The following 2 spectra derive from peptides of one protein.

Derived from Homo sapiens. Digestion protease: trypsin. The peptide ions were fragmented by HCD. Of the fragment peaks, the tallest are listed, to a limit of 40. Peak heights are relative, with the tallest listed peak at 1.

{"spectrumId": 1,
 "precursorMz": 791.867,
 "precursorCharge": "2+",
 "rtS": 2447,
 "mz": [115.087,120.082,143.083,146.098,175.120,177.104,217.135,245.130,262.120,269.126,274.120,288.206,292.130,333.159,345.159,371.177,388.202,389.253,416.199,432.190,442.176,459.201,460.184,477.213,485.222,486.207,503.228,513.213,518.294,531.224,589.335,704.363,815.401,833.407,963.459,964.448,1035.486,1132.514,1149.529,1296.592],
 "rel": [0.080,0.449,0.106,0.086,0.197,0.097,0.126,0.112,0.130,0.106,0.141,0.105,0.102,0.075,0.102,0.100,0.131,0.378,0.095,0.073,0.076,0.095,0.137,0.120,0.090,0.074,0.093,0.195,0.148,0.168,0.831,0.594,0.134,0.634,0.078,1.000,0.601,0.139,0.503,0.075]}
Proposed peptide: AASGFNAMEDAQ[Deamidated]TLR - 99%
Peak assignments:
ion	m/z
y8	964.448
y5	589.335
y7	833.407
y9	1035.486
y6	704.363
y10	1149.529
imm F	120.082
y3	389.253
y1	175.120
b6-NH3	531.224
y4	518.294
int. SGF-H2O	274.120
y7-H2O	815.401
int. FN	262.120
b2	143.083
b4-H2O	269.126
y2	288.206
int. SGF	292.130
b5-H2O	416.199
a2	115.087
int. FNA	333.159
y11	1296.592

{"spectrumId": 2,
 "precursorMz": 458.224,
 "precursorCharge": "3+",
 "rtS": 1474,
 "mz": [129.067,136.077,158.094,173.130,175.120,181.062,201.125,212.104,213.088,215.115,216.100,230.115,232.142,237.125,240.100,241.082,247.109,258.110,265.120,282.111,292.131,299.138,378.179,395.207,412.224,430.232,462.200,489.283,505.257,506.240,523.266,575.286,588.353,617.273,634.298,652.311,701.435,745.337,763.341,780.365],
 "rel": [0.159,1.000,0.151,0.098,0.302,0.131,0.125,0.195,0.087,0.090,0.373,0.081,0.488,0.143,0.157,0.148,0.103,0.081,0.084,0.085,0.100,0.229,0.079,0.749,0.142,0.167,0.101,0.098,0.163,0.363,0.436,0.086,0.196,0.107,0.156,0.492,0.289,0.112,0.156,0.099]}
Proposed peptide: ISQTYQQ[Deamidated]QYGR - 99%
Peak assignments:
ion	m/z
imm Y	136.077
y3	395.207
y5	652.311
y2	232.142
y4	523.266
int. SQ	216.100
y4-NH3	506.240
y1	175.120
int. QT-H2O	212.104
b4	430.232
y4-H2O	505.257
y6-NH3	763.341
y1-NH3	158.094
int. TY-CO	237.125
b4-H2O	412.224
b2	201.125
int. TY-H2O	247.109
int. YQ	292.131
y6	780.365
a2	173.130
y2-NH3	215.115
b5-H2O	575.286
int. TY	265.120
int. QT	230.115
int. QQ[Deamidated]	258.110
y3-NH3	378.179

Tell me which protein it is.
Annexin A4 (ANXA4, P09525).

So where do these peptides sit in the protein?
AASGFNAMEDAQTLR (10-24), ISQTYQQQYGR (124-134).

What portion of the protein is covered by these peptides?
Of the 319 residues in the protein, the peptides cover 26, or 8%.